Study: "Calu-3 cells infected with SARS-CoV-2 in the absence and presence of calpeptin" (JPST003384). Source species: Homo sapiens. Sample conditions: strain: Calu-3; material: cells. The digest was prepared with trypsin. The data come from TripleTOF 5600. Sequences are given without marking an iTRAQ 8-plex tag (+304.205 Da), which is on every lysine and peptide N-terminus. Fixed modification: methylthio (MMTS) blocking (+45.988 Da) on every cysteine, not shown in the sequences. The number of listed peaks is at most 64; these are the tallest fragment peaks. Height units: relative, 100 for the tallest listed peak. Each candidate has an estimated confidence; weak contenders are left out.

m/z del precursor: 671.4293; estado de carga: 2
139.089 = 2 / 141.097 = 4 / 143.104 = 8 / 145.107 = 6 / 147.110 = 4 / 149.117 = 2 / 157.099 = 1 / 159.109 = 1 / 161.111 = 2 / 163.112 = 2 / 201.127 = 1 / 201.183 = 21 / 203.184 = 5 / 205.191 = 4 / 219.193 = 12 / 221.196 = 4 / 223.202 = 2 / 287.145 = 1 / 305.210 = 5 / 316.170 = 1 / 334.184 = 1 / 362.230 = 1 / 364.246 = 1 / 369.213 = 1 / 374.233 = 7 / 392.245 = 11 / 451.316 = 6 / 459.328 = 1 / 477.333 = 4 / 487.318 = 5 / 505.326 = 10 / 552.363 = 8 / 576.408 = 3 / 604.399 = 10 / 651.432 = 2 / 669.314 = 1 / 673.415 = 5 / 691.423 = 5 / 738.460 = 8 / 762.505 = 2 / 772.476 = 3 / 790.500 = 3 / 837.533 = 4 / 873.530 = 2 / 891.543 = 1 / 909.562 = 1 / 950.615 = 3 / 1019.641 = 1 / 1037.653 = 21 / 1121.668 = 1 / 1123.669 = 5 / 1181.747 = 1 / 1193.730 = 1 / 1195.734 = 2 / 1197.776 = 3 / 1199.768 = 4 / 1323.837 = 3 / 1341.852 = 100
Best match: SLVSVTK
Estimated confidence: 99%
Modifications: only the fixed ones | Calculated monoisotopic mass: 1340.8489 Da | Precursor mass error: -3.6 ppm | Bond coverage: 6 of 6 | Neutral mass: 1340.844 Da
Annotated peaks:
139.089 = 2 "?" / 141.097 = 4 "?" / 143.104 = 8 "?" / 145.107 = 6 "?" / 147.110 = 4 "?" / 149.117 = 2 "?" / 157.099 = 1 "?" / 159.109 = 1 "?" / 161.111 = 2 "?" / 163.112 = 2 "?" / 201.127 = 1 "?" / 201.183 = 21 "?" / 203.184 = 5 "?" / 205.191 = 4 "?" / 219.193 = 12 "?" / 221.196 = 4 "?" / 223.202 = 2 "?" / 287.145 = 1 "?" / 305.210 = 5 "tag ion" / 316.170 = 1 "?" / 334.184 = 1 "?" / 362.230 = 1 "?" / 364.246 = 1 "a1" / 369.213 = 1 "?" / 374.233 = 7 "?" / 392.245 = 11 "b1" / 451.316 = 6 "y1" / 459.328 = 1 "?" / 477.333 = 4 "a2" / 487.318 = 5 "b2-H2O" / 505.326 = 10 "b2" / 552.363 = 8 "y2" / 576.408 = 3 "a3" / 604.399 = 10 "b3" / 651.432 = 2 "y3" / 669.314 = 1 "?" / 673.415 = 5 "b4-H2O" / 691.423 = 5 "b4" / 738.460 = 8 "y4" / 762.505 = 2 "a5" / 772.476 = 3 "b5-H2O" / 790.500 = 3 "b5" / 837.533 = 4 "y5" / 873.530 = 2 "b6-H2O" / 891.543 = 1 "b6" / 909.562 = 1 "?" / 950.615 = 3 "y6" / 1019.641 = 1 "?" / 1037.653 = 21 "?" / 1121.668 = 1 "?" / 1123.669 = 5 "?" / 1181.747 = 1 "?" / 1193.730 = 1 "?" / 1195.734 = 2 "?" / 1197.776 = 3 "?" / 1199.768 = 4 "?" / 1323.837 = 3 "?" / 1341.852 = 100 "precursor"